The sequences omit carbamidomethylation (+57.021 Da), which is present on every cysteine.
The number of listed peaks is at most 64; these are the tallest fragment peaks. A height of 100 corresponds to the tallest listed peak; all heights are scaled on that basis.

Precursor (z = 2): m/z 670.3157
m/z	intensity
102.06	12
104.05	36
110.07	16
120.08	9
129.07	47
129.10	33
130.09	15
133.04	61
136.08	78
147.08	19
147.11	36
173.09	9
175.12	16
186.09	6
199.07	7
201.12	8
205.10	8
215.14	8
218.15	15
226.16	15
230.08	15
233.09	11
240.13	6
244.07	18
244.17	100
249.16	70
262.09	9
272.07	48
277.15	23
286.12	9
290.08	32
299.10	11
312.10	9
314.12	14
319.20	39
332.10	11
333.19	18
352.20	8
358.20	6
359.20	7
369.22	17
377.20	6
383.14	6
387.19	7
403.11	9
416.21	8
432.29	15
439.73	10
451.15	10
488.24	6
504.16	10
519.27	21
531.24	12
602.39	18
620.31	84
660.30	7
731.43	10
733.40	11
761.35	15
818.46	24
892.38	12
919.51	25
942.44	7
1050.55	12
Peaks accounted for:
mz,ion
133.04,imm(C(cam))
272.07,b2-H2O
319.20,y3
104.05,imm(M)
147.11,y1
129.10,y1-H2O
290.08,b2
919.51,y9
818.46,y8
602.39,y6
432.29,y4
218.15,y2
130.09,y1-NH3
1050.55,y10
102.06,a1
731.43,y7
504.16,b4-H2O
262.09,a2
403.11,b3-H2O
201.12,y2-NH3
387.19,internal SEGL
Interpretation: ECMTSEGLITAK (firm)
PTMs: only the fixed ones
Formula: C54H94N14O21S2
Explained intensity: 37%
Cleavages seen: 9 of 11
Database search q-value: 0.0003
Residues whose order the peaks leave open: E1-C2, G7-L8

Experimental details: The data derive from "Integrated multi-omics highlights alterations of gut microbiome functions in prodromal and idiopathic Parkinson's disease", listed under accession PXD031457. The protease here was trypsin. Data were collected on Q Exactive HF.